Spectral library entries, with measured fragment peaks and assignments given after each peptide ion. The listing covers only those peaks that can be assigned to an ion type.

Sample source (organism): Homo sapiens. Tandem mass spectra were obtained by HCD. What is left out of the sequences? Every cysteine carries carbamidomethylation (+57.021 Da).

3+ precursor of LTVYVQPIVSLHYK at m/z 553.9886
<peaks>
(110.072, 4) (imm(H))
(129.102, 5) (y1-H2O)
(136.076, 56) (imm(Y))
(187.145, 44) (a2)
(197.129, 29) (b2-H2O)
(215.140, 13) (b2)
(296.196, 21) (b3-H2O)
(310.176, 10) (y2)
(338.183, 6) (internal SLH)
(346.179, 11) (internal TVY-H2O)
(364.186, 12) (internal TVY)
(391.199, 8) (internal YVQ)
(429.228, 6) (y3-H2O)
(447.236, 28) (y3)
(459.261, 8) (b4-H2O)
(533.808, 14) (y9-H2O++)
(534.303, 25) (y9-NH3++)
(647.354, 43) (y5)
(746.422, 55) (y6)
(859.507, 11) (y7)
(956.559, 100) (y8)
</peaks>
Est. probability: 0.99